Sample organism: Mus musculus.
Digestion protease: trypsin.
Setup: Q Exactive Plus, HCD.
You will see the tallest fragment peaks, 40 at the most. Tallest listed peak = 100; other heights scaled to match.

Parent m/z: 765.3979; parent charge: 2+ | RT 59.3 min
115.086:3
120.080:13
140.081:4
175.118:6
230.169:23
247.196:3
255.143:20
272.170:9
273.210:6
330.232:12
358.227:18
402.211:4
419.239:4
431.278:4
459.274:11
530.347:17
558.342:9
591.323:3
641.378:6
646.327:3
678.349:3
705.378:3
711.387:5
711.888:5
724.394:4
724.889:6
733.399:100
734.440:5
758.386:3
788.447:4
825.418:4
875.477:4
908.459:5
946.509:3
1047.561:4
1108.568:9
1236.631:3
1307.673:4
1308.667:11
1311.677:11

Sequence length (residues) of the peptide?
11 residues.

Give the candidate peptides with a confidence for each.
(+229.16)-QTVM(+15.99)FSATFPR
Assignment confidence: high

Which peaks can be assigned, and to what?
120.080 imm F
175.118 y1
230.169 tag ion
255.143 y2-NH3
272.170 y2
330.232 a1
358.227 b1
402.211 y3-NH3
419.239 y3
431.278 a2
459.274 b2
530.347 a3
558.342 b3
591.323 y5
641.378 b4-CH4SO
678.349 y6
705.378 b4
733.399 parent-CH4SO^2
788.447 b5-CH4SO
825.418 y7
875.477 b6-CH4SO
908.459 y8-CH4SO
946.509 b7-CH4SO
1047.561 b8-CH4SO
1108.568 y10-CH4SO